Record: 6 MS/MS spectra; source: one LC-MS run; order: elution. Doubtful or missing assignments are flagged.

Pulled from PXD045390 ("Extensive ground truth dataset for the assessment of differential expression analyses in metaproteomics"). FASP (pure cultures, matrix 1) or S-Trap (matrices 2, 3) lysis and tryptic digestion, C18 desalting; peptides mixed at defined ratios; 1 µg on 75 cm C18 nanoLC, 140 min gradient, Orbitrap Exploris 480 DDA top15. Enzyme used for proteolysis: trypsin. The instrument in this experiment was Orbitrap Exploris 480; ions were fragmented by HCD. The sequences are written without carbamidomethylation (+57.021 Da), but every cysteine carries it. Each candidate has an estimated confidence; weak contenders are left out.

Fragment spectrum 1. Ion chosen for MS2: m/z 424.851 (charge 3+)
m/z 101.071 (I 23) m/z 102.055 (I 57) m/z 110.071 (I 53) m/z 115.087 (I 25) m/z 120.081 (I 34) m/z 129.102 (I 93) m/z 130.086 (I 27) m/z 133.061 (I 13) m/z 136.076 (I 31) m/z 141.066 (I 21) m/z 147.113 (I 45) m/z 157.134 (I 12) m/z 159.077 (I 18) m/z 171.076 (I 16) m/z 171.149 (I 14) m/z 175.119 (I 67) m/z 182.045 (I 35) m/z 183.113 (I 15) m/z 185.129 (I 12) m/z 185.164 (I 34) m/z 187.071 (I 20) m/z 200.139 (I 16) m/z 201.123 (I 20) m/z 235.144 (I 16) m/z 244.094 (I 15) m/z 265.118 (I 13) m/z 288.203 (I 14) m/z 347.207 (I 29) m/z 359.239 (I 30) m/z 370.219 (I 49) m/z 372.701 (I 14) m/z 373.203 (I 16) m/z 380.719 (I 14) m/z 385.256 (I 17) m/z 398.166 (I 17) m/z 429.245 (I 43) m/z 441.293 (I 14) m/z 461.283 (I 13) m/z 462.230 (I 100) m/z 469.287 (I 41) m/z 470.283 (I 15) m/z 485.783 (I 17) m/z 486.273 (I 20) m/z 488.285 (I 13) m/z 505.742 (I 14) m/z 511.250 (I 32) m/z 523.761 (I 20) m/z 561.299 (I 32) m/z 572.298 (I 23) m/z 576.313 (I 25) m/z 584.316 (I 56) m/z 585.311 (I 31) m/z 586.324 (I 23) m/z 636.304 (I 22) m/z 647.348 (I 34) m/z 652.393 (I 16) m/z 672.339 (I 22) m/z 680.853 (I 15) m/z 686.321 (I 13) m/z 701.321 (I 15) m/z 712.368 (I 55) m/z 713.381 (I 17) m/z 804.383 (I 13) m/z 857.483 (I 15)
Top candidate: DM[Oxidation]DGETGKFEK - 0.60 / none of these - 0.40
Peak annotations:
m/z 101.071 (I 23) [none] m/z 102.055 (I 57) [imm(E)] m/z 110.071 (I 53) [none] m/z 115.087 (I 25) [none] m/z 120.081 (I 34) [imm(F)] m/z 129.102 (I 93) [y1-H2O] m/z 130.086 (I 27) [y1-NH3] m/z 133.061 (I 13) [none] m/z 136.076 (I 31) [none] m/z 141.066 (I 21) [none] m/z 147.113 (I 45) [y1] m/z 157.134 (I 12) [none] m/z 159.077 (I 18) [none] m/z 171.076 (I 16) [none] m/z 171.149 (I 14) [none] m/z 175.119 (I 67) [none] m/z 182.045 (I 35) [none] m/z 183.113 (I 15) [none] m/z 185.129 (I 12) [none] m/z 185.164 (I 34) [none] m/z 187.071 (I 20) [none] m/z 200.139 (I 16) [none] m/z 201.123 (I 20) [none] m/z 235.144 (I 16) [none] m/z 244.094 (I 15) [none] m/z 265.118 (I 13) [none] m/z 288.203 (I 14) [none] m/z 347.207 (I 29) [none] m/z 359.239 (I 30) [none] m/z 370.219 (I 49) [none] m/z 372.701 (I 14) [none] m/z 373.203 (I 16) [none] m/z 380.719 (I 14) [none] m/z 385.256 (I 17) [none] m/z 398.166 (I 17) [none] m/z 429.245 (I 43) [none] m/z 441.293 (I 14) [none] m/z 461.283 (I 13) [none] m/z 462.230 (I 100) [none] m/z 469.287 (I 41) [none] m/z 470.283 (I 15) [none] m/z 485.783 (I 17) [none] m/z 486.273 (I 20) [none] m/z 488.285 (I 13) [none] m/z 505.742 (I 14) [y9 2+] m/z 511.250 (I 32) [none] m/z 523.761 (I 20) [none] m/z 561.299 (I 32) [none] m/z 572.298 (I 23) [none] m/z 576.313 (I 25) [none] m/z 584.316 (I 56) [none] m/z 585.311 (I 31) [none] m/z 586.324 (I 23) [none] m/z 636.304 (I 22) [none] m/z 647.348 (I 34) [none] m/z 652.393 (I 16) [none] m/z 672.339 (I 22) [none] m/z 680.853 (I 15) [none] m/z 686.321 (I 13) [none] m/z 701.321 (I 15) [none] m/z 712.368 (I 55) [none] m/z 713.381 (I 17) [none] m/z 804.383 (I 13) [none] m/z 857.483 (I 15) [none]
Likely interfering peptide: RGGVVDQVDATR (3+), giving y1 175.12, y3 347.21, b4 370.22, y4 462.23, b5 469.29, y5 561.30, b6 584.32, y7 804.38

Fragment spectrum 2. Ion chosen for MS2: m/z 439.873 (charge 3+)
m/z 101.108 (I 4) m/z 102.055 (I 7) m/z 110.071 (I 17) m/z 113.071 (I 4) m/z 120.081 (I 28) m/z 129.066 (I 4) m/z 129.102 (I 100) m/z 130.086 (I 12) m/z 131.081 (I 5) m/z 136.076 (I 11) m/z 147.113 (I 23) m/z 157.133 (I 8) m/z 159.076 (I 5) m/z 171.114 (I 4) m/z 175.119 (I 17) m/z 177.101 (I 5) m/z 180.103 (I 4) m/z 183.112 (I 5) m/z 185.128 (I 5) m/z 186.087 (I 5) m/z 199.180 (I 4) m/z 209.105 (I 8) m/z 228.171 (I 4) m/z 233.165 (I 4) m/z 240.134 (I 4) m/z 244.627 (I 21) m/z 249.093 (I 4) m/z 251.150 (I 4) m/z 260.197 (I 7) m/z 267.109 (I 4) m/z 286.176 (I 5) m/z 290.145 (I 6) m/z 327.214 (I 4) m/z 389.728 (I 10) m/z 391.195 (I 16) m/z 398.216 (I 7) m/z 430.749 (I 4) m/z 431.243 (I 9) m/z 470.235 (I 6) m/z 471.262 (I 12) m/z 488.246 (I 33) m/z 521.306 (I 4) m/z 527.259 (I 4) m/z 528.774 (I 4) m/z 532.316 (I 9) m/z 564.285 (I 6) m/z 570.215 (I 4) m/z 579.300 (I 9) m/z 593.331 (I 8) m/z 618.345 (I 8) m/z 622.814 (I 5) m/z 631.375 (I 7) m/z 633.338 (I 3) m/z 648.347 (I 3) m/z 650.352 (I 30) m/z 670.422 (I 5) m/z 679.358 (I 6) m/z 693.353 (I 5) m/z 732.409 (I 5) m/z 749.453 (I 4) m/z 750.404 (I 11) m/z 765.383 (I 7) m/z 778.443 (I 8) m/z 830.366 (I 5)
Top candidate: FLHETSDPTDR - 0.99
Order taken from the database: F1-H3, T5-D7
Peak annotations:
m/z 101.108 (I 4) [none] m/z 102.055 (I 7) [imm(E)] m/z 110.071 (I 17) [imm(H)] m/z 113.071 (I 4) [none] m/z 120.081 (I 28) [imm(F)] m/z 129.066 (I 4) [none] m/z 129.102 (I 100) [none] m/z 130.086 (I 12) [none] m/z 131.081 (I 5) [none] m/z 136.076 (I 11) [none] m/z 147.113 (I 23) [none] m/z 157.133 (I 8) [none] m/z 159.076 (I 5) [none] m/z 171.114 (I 4) [none] m/z 175.119 (I 17) [y1] m/z 177.101 (I 5) [none] m/z 180.103 (I 4) [none] m/z 183.112 (I 5) [none] m/z 185.128 (I 5) [none] m/z 186.087 (I 5) [none] m/z 199.180 (I 4) [none] m/z 209.105 (I 8) [none] m/z 228.171 (I 4) [none] m/z 233.165 (I 4) [a2] m/z 240.134 (I 4) [none] m/z 244.627 (I 21) [y4 2+] m/z 249.093 (I 4) [none] m/z 251.150 (I 4) [none] m/z 260.197 (I 7) [none] m/z 267.109 (I 4) [none] m/z 286.176 (I 5) [none] m/z 290.145 (I 6) [y2] m/z 327.214 (I 4) [none] m/z 389.728 (I 10) [none] m/z 391.195 (I 16) [y3] m/z 398.216 (I 7) [b3] m/z 430.749 (I 4) [none] m/z 431.243 (I 9) [none] m/z 470.235 (I 6) [y4-H2O] m/z 471.262 (I 12) [none] m/z 488.246 (I 33) [y4] m/z 521.306 (I 4) [none] m/z 527.259 (I 4) [b4] m/z 528.774 (I 4) [none] m/z 532.316 (I 9) [none] m/z 564.285 (I 6) [none] m/z 570.215 (I 4) [none] m/z 579.300 (I 9) [none] m/z 593.331 (I 8) [none] m/z 618.345 (I 8) [none] m/z 622.814 (I 5) [none] m/z 631.375 (I 7) [none] m/z 633.338 (I 3) [none] m/z 648.347 (I 3) [none] m/z 650.352 (I 30) [none] m/z 670.422 (I 5) [none] m/z 679.358 (I 6) [none] m/z 693.353 (I 5) [none] m/z 732.409 (I 5) [none] m/z 749.453 (I 4) [none] m/z 750.404 (I 11) [none] m/z 765.383 (I 7) [none] m/z 778.443 (I 8) [none] m/z 830.366 (I 5) [b7]

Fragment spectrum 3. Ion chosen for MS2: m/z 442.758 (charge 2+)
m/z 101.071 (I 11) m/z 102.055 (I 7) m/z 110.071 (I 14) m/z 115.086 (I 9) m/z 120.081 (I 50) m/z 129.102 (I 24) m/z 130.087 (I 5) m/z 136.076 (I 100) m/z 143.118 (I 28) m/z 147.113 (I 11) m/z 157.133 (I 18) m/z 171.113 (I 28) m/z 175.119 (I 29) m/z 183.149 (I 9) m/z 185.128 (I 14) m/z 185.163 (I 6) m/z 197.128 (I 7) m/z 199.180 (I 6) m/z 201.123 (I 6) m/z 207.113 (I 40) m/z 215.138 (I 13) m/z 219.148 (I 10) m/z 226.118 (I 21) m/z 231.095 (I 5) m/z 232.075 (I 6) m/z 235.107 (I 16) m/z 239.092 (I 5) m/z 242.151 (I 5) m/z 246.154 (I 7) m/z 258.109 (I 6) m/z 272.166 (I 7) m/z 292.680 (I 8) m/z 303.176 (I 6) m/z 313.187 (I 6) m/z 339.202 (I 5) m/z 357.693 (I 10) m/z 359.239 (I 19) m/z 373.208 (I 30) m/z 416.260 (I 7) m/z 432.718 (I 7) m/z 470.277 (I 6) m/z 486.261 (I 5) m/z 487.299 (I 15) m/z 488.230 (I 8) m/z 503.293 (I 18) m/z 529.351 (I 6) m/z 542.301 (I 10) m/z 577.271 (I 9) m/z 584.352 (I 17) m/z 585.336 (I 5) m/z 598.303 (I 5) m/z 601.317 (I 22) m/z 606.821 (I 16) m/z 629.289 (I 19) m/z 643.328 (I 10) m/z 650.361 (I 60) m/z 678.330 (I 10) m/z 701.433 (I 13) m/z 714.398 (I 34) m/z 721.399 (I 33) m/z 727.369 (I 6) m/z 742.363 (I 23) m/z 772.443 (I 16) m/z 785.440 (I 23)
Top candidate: VAILDPEK - 0.98
Order taken from the database: P6-E7
Peak annotations:
m/z 101.071 (I 11) [none] m/z 102.055 (I 7) [imm(E)] m/z 110.071 (I 14) [none] m/z 115.086 (I 9) [none] m/z 120.081 (I 50) [none] m/z 129.102 (I 24) [y1-H2O] m/z 130.087 (I 5) [y1-NH3] m/z 136.076 (I 100) [none] m/z 143.118 (I 28) [a2] m/z 147.113 (I 11) [y1] m/z 157.133 (I 18) [none] m/z 171.113 (I 28) [b2] m/z 175.119 (I 29) [none] m/z 183.149 (I 9) [none] m/z 185.128 (I 14) [none] m/z 185.163 (I 6) [none] m/z 197.128 (I 7) [none] m/z 199.180 (I 6) [none] m/z 201.123 (I 6) [none] m/z 207.113 (I 40) [none] m/z 215.138 (I 13) [none] m/z 219.148 (I 10) [none] m/z 226.118 (I 21) [none] m/z 231.095 (I 5) [none] m/z 232.075 (I 6) [none] m/z 235.107 (I 16) [none] m/z 239.092 (I 5) [none] m/z 242.151 (I 5) [none] m/z 246.154 (I 7) [none] m/z 258.109 (I 6) [none] m/z 272.166 (I 7) [none] m/z 292.680 (I 8) [none] m/z 303.176 (I 6) [none] m/z 313.187 (I 6) [none] m/z 339.202 (I 5) [none] m/z 357.693 (I 10) [none] m/z 359.239 (I 19) [none] m/z 373.208 (I 30) [y3] m/z 416.260 (I 7) [none] m/z 432.718 (I 7) [none] m/z 470.277 (I 6) [none] m/z 486.261 (I 5) [none] m/z 487.299 (I 15) [none] m/z 488.230 (I 8) [y4] m/z 503.293 (I 18) [none] m/z 529.351 (I 6) [none] m/z 542.301 (I 10) [none] m/z 577.271 (I 9) [none] m/z 584.352 (I 17) [none] m/z 585.336 (I 5) [none] m/z 598.303 (I 5) [none] m/z 601.317 (I 22) [y5] m/z 606.821 (I 16) [none] m/z 629.289 (I 19) [none] m/z 643.328 (I 10) [none] m/z 650.361 (I 60) [none] m/z 678.330 (I 10) [none] m/z 701.433 (I 13) [none] m/z 714.398 (I 34) [y6] m/z 721.399 (I 33) [none] m/z 727.369 (I 6) [none] m/z 742.363 (I 23) [none] m/z 772.443 (I 16) [none] m/z 785.440 (I 23) [y7]
Likely interfering peptide: LEDRDLPQLAR (3+), giving y1 175.12, y2 246.15, y3 359.24, y4 487.30, y5 584.35, b5 629.29

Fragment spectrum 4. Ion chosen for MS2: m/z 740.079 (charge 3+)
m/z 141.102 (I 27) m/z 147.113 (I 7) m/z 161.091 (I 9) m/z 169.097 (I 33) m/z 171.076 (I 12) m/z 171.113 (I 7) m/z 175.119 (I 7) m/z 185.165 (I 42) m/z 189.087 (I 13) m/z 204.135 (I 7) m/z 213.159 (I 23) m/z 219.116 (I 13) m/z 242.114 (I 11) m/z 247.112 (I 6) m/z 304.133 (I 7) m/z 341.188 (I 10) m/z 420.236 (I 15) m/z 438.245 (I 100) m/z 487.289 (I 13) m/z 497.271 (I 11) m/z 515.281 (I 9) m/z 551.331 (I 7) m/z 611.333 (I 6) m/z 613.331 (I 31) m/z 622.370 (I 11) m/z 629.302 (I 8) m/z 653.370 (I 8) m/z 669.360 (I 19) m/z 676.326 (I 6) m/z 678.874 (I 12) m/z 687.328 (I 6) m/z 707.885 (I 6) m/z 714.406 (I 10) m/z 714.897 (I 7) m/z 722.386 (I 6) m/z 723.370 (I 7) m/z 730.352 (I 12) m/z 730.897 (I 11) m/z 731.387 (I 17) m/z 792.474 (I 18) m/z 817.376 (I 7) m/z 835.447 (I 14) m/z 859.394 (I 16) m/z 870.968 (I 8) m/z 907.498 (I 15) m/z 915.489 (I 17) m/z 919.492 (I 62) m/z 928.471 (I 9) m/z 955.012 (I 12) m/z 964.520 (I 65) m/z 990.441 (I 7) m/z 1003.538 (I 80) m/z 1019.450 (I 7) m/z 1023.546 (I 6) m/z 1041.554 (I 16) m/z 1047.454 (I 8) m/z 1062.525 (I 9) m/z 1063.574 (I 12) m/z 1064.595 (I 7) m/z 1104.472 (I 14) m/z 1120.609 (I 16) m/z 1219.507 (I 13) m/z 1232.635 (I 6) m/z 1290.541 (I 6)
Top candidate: IVPAPANQAPRPGAPQPGNLPR - 0.90
Order taken from the database: I1-V2, N7-Q8, P10-Q16, P17-P21
Peak annotations:
m/z 141.102 (I 27) [none] m/z 147.113 (I 7) [none] m/z 161.091 (I 9) [none] m/z 169.097 (I 33) [none] m/z 171.076 (I 12) [none] m/z 171.113 (I 7) [none] m/z 175.119 (I 7) [y1] m/z 185.165 (I 42) [a2] m/z 189.087 (I 13) [none] m/z 204.135 (I 7) [none] m/z 213.159 (I 23) [b2] m/z 219.116 (I 13) [none] m/z 242.114 (I 11) [none] m/z 247.112 (I 6) [none] m/z 304.133 (I 7) [none] m/z 341.188 (I 10) [none] m/z 420.236 (I 15) [none] m/z 438.245 (I 100) [none] m/z 487.289 (I 13) [none] m/z 497.271 (I 11) [none] m/z 515.281 (I 9) [none] m/z 551.331 (I 7) [none] m/z 611.333 (I 6) [none] m/z 613.331 (I 31) [none] m/z 622.370 (I 11) [none] m/z 629.302 (I 8) [none] m/z 653.370 (I 8) [y6] m/z 669.360 (I 19) [y20 3+] m/z 676.326 (I 6) [none] m/z 678.874 (I 12) [y13 2+] m/z 687.328 (I 6) [none] m/z 707.885 (I 6) [none] m/z 714.406 (I 10) [y14 2+] m/z 714.897 (I 7) [none] m/z 722.386 (I 6) [none] m/z 723.370 (I 7) [none] m/z 730.352 (I 12) [none] m/z 730.897 (I 11) [none] m/z 731.387 (I 17) [none] m/z 792.474 (I 18) [none] m/z 817.376 (I 7) [none] m/z 835.447 (I 14) [y16 2+] m/z 859.394 (I 16) [none] m/z 870.968 (I 8) [y17 2+] m/z 907.498 (I 15) [none] m/z 915.489 (I 17) [none] m/z 919.492 (I 62) [y18 2+] m/z 928.471 (I 9) [none] m/z 955.012 (I 12) [y19 2+] m/z 964.520 (I 65) [none] m/z 990.441 (I 7) [none] m/z 1003.538 (I 80) [y20 2+] m/z 1019.450 (I 7) [none] m/z 1023.546 (I 6) [none] m/z 1041.554 (I 16) [none] m/z 1047.454 (I 8) [none] m/z 1062.525 (I 9) [none] m/z 1063.574 (I 12) [none] m/z 1064.595 (I 7) [none] m/z 1104.472 (I 14) [none] m/z 1120.609 (I 16) [none] m/z 1219.507 (I 13) [none] m/z 1232.635 (I 6) [none] m/z 1290.541 (I 6) [none]
Likely interfering peptide: TSADGGMETSYGFR (2+), giving b2 189.09, y5 629.30, y6 730.35, y7 859.39, y8 990.44, y9 1047.45, y10 1104.47, y11 1219.51, y12 1290.54

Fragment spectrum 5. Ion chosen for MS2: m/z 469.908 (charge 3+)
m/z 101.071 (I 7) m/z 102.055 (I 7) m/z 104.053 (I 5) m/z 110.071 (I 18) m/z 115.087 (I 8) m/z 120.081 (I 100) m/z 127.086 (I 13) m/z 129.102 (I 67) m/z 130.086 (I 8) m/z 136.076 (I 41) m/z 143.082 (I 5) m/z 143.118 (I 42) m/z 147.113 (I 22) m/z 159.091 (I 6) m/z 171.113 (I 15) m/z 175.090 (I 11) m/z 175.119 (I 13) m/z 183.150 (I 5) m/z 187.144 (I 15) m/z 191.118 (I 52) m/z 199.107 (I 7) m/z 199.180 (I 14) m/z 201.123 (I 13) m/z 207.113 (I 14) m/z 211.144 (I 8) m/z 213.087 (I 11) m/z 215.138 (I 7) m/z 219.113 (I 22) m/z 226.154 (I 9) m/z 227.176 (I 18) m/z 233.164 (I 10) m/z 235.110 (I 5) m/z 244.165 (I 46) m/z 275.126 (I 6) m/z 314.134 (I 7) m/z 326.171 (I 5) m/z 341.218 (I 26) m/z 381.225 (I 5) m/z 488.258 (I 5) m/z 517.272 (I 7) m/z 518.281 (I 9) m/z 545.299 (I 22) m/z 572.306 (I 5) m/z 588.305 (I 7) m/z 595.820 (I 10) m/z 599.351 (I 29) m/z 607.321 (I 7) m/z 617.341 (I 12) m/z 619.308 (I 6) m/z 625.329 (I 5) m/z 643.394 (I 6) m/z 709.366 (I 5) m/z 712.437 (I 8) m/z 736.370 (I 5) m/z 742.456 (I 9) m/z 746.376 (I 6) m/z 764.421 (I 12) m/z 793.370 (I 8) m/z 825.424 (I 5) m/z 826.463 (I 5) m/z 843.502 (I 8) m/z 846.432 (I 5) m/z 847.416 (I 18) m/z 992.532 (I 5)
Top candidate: GIDFKTEAEIER - 0.90
Order taken from the database: G1-I2, D3-F4, T6-E11
Peak annotations:
m/z 101.071 (I 7) [none] m/z 102.055 (I 7) [imm(E)] m/z 104.053 (I 5) [none] m/z 110.071 (I 18) [none] m/z 115.087 (I 8) [none] m/z 120.081 (I 100) [imm(F)] m/z 127.086 (I 13) [none] m/z 129.102 (I 67) [none] m/z 130.086 (I 8) [none] m/z 136.076 (I 41) [none] m/z 143.082 (I 5) [none] m/z 143.118 (I 42) [a2] m/z 147.113 (I 22) [none] m/z 159.091 (I 6) [none] m/z 171.113 (I 15) [b2] m/z 175.090 (I 11) [none] m/z 175.119 (I 13) [y1] m/z 183.150 (I 5) [none] m/z 187.144 (I 15) [none] m/z 191.118 (I 52) [none] m/z 199.107 (I 7) [none] m/z 199.180 (I 14) [none] m/z 201.123 (I 13) [none] m/z 207.113 (I 14) [none] m/z 211.144 (I 8) [none] m/z 213.087 (I 11) [none] m/z 215.138 (I 7) [none] m/z 219.113 (I 22) [none] m/z 226.154 (I 9) [none] m/z 227.176 (I 18) [none] m/z 233.164 (I 10) [none] m/z 235.110 (I 5) [none] m/z 244.165 (I 46) [none] m/z 275.126 (I 6) [none] m/z 314.134 (I 7) [none] m/z 326.171 (I 5) [none] m/z 341.218 (I 26) [none] m/z 381.225 (I 5) [none] m/z 488.258 (I 5) [y8 2+] m/z 517.272 (I 7) [none] m/z 518.281 (I 9) [none] m/z 545.299 (I 22) [none] m/z 572.306 (I 5) [none] m/z 588.305 (I 7) [none] m/z 595.820 (I 10) [none] m/z 599.351 (I 29) [none] m/z 607.321 (I 7) [none] m/z 617.341 (I 12) [none] m/z 619.308 (I 6) [y10 2+] m/z 625.329 (I 5) [none] m/z 643.394 (I 6) [none] m/z 709.366 (I 5) [none] m/z 712.437 (I 8) [none] m/z 736.370 (I 5) [none] m/z 742.456 (I 9) [none] m/z 746.376 (I 6) [none] m/z 764.421 (I 12) [none] m/z 793.370 (I 8) [none] m/z 825.424 (I 5) [none] m/z 826.463 (I 5) [none] m/z 843.502 (I 8) [none] m/z 846.432 (I 5) [none] m/z 847.416 (I 18) [y7] m/z 992.532 (I 5) [none]

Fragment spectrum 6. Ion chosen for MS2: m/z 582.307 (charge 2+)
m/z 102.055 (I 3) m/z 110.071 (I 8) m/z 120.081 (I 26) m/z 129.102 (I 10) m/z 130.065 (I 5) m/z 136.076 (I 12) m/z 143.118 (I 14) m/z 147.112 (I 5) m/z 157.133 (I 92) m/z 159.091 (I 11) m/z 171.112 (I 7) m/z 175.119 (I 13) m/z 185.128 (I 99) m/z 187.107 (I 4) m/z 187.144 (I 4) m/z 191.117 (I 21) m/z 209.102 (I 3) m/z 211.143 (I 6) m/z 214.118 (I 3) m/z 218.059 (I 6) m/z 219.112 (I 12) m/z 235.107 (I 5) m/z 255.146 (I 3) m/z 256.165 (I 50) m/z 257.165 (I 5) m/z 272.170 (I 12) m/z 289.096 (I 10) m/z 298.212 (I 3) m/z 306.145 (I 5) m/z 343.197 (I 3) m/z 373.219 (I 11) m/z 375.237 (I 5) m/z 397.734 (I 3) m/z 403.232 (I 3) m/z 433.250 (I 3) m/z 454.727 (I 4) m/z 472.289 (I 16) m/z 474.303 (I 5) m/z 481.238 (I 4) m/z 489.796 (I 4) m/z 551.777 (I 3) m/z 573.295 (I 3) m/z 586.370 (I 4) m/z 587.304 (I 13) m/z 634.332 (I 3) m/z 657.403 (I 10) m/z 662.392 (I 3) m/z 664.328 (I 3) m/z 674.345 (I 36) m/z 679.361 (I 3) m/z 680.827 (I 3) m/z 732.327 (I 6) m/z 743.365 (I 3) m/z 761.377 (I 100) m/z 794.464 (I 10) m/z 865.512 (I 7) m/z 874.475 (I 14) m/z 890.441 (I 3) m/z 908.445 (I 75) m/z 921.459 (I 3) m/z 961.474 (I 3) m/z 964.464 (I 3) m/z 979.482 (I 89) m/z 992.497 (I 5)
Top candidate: ALAFSSDVTPR - 0.99
Order taken from the database: A1-L2, S6-D7
Peak annotations:
m/z 102.055 (I 3) [none] m/z 110.071 (I 8) [none] m/z 120.081 (I 26) [imm(F)] m/z 129.102 (I 10) [none] m/z 130.065 (I 5) [none] m/z 136.076 (I 12) [none] m/z 143.118 (I 14) [none] m/z 147.112 (I 5) [none] m/z 157.133 (I 92) [a2] m/z 159.091 (I 11) [none] m/z 171.112 (I 7) [none] m/z 175.119 (I 13) [y1] m/z 185.128 (I 99) [b2] m/z 187.107 (I 4) [none] m/z 187.144 (I 4) [none] m/z 191.117 (I 21) [int(AF-CO)] m/z 209.102 (I 3) [none] m/z 211.143 (I 6) [none] m/z 214.118 (I 3) [none] m/z 218.059 (I 6) [none] m/z 219.112 (I 12) [int(AF)] m/z 235.107 (I 5) [int(FS)] m/z 255.146 (I 3) [y2-NH3] m/z 256.165 (I 50) [b3] m/z 257.165 (I 5) [none] m/z 272.170 (I 12) [y2] m/z 289.096 (I 10) [none] m/z 298.212 (I 3) [none] m/z 306.145 (I 5) [int(AFS)] m/z 343.197 (I 3) [none] m/z 373.219 (I 11) [y3] m/z 375.237 (I 5) [a4] m/z 397.734 (I 3) [none] m/z 403.232 (I 3) [b4] m/z 433.250 (I 3) [none] m/z 454.727 (I 4) [y8 2+] m/z 472.289 (I 16) [y4] m/z 474.303 (I 5) [none] m/z 481.238 (I 4) [y9-H2O 2+] m/z 489.796 (I 4) [none] m/z 551.777 (I 3) [none] m/z 573.295 (I 3) [precursor-H2O 2+] m/z 586.370 (I 4) [none] m/z 587.304 (I 13) [none] m/z 634.332 (I 3) [none] m/z 657.403 (I 10) [none] m/z 662.392 (I 3) [none] m/z 664.328 (I 3) [none] m/z 674.345 (I 36) [y6] m/z 679.361 (I 3) [none] m/z 680.827 (I 3) [none] m/z 732.327 (I 6) [none] m/z 743.365 (I 3) [y7-H2O] m/z 761.377 (I 100) [y7] m/z 794.464 (I 10) [none] m/z 865.512 (I 7) [none] m/z 874.475 (I 14) [none] m/z 890.441 (I 3) [y8-H2O] m/z 908.445 (I 75) [y8] m/z 921.459 (I 3) [none] m/z 961.474 (I 3) [y9-H2O] m/z 964.464 (I 3) [none] m/z 979.482 (I 89) [y9] m/z 992.497 (I 5) [none]